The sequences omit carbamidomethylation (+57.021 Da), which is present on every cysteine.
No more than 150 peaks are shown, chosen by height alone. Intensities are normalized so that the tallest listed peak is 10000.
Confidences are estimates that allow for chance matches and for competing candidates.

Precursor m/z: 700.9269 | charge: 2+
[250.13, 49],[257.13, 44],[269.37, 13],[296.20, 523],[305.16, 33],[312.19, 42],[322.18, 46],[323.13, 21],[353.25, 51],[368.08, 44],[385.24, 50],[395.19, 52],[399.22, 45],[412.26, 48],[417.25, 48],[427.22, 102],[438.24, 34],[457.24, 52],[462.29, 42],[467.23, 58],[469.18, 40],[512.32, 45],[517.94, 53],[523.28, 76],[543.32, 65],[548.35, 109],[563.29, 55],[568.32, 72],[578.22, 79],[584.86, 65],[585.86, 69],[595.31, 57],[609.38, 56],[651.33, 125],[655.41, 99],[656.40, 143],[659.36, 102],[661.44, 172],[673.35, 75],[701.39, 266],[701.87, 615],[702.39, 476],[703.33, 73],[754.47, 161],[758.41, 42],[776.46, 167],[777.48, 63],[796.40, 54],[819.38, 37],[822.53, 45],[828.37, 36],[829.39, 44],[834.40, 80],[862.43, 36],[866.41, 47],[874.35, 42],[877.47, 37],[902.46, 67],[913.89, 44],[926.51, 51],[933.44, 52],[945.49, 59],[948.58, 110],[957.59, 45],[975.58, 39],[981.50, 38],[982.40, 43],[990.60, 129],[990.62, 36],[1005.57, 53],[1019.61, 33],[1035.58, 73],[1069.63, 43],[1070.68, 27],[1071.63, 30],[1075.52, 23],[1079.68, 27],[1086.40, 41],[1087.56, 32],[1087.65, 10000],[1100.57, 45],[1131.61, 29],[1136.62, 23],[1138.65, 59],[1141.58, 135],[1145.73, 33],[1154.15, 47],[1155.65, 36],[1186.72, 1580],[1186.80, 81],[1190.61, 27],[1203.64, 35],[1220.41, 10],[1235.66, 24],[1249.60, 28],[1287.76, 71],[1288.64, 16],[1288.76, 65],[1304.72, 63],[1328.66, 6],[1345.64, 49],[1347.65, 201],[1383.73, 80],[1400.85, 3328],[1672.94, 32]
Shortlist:
- ITVPK[hydroxyisobutyryl]DLLIFR [0.90]
Modified residues: hydroxyisobutyrylation on K5; Theoretical neutral mass: 1399.8439 Da; Bonds covered: 8 of 10; From protein: Mannose-6-phosphate isomerase (Mpi, Q924M7); Location: 408-418; Neutral mass: 1399.839 Da
Fragment annotation: [(296.20, "b3-H2O"), (305.16, "y2-NH3"), (322.18, "y2"), (427.22, "int PK[hydroxyisobutyryl]D"), (548.35, "y4"), (584.86, "y9-H2O^2+"), (661.44, "y5"), (776.46, "y6"), (948.58, "b8-H2O"), (990.60, "y7"), (1069.63, "y8-H2O"), (1079.68, "b9"), (1087.65, "y8"), (1186.72, "y9"), (1287.76, "y10"), (1288.76, "y10 13C"), (1400.85, "precursor")]

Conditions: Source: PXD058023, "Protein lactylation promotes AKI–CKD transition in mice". The sample was obtained from Mus musculus. Experimental condition: material: kidney. The proteins had been digested by trypsin. The mass spectrometer used for acquisition was timsTOF Pro. The software merged each recognised isotope cluster into one peak at charge 1.